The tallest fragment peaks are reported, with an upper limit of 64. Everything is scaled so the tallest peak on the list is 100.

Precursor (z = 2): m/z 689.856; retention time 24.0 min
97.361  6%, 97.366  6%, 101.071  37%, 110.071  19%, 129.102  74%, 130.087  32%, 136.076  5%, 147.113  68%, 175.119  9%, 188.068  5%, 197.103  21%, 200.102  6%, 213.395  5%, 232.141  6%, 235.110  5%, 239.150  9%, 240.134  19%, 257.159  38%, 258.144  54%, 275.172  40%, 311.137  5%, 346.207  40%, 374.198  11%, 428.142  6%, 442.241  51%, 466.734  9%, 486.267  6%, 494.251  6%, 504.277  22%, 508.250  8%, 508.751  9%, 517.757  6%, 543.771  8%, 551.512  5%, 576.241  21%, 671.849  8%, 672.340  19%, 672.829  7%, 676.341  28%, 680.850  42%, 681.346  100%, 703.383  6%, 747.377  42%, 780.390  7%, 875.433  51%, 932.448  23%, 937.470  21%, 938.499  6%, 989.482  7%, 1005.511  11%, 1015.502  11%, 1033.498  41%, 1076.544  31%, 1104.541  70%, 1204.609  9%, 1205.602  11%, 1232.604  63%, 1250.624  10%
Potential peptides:
#1 GRLDSFAQGTAQK (almost certain, 99%)
Molecular formula: C58H95N19O20; Matched intensity: 85%; From protein: Enoyl-CoA hydratase/isomerase (Pden_2560, A1B553); Position in protein: 249-261; Organism: Paracoccus denitrificans; Precursor neutral mass: 1377.697 Da; Order taken from the database: G1-D4, S5-F6
Peak identities: 101.071 -> Imm-Q, 129.102 -> y1-H2O, 130.087 -> y1-NH3, 147.113 -> y1, 197.103 -> b2-NH3, 200.102 -> internal AQ, 257.159 -> y2-H2O, 258.144 -> y2-NH3, 275.172 -> y2, 346.207 -> y3, 374.198 -> b7^2, 442.241 -> b4, 466.734 -> b9^2, 486.267 -> y5-H2O, 504.277 -> y5, 508.250 -> b10-H2O^2, 508.751 -> b10-NH3^2, 517.757 -> y10-H2O^2, 543.771 -> b11-H2O^2, 676.341 -> b6, 680.850 -> precursor-H2O^2, 681.346 -> precursor-NH3^2, 703.383 -> y7, 747.377 -> b7, 875.433 -> b8, 932.448 -> b9, 937.470 -> y9, 1005.511 -> a10, 1015.502 -> b10-H2O, 1033.498 -> b10, 1076.544 -> a11, 1104.541 -> b11, 1204.609 -> a12, 1205.602 -> a12 M+1, 1232.604 -> b12

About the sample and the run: Sample from Paracoccus denitrificans SD1. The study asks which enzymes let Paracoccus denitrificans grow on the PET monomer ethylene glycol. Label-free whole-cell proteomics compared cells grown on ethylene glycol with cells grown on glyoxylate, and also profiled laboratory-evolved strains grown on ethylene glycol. Sample details: material: cells. The proteins had been digested by trypsin. Instrument: Orbitrap Exploris 480 (fragmentation by HCD).